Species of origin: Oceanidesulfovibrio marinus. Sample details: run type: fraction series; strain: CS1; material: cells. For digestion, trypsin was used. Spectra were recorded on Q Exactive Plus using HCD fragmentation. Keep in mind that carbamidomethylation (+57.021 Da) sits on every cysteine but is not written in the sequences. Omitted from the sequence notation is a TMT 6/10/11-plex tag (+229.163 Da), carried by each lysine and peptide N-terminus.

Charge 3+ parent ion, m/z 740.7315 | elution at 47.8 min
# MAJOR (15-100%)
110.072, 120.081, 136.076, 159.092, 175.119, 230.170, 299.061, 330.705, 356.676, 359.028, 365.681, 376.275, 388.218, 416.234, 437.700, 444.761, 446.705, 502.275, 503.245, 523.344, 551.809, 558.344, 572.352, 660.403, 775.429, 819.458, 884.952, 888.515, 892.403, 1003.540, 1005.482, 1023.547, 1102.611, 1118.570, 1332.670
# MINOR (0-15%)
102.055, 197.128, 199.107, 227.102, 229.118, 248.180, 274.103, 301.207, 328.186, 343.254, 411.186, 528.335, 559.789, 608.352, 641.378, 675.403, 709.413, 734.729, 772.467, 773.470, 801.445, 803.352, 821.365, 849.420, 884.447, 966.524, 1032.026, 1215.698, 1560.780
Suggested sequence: ADASCSALLVDIDHFK
Est. probability: 0.99
Molecular formula: C92[13C]8H160N22[15N]2O30S
Monoisotopic mass: 2219.1662 Da
Precursor error: +2.9 ppm
Order not shown by the fragments: A3-S6
Matched peaks:
ion	m/z
y1	376.28
y2	523.34
y3	660.40
y3²⁺	330.71
y4	775.43
y4²⁺	388.22
y5	888.52
y5²⁺	444.76
y6	1003.54
y6²⁺	502.28
y7	1102.61
y7²⁺	551.81
y8	1215.70
y8²⁺	608.35
b1	301.21
b2	416.23
b6	821.37
b7	892.40
b8	1005.48
b9	1118.57
b11	1332.67
b13	1560.78
b14²⁺	849.42
b6-H2O	803.35
parent-H2O³⁺	734.73
internal-DI	229.12
internal-DAS	274.10
internal-LVD	328.19
imm(H)	110.07
imm(F)	120.08
tag ion	230.17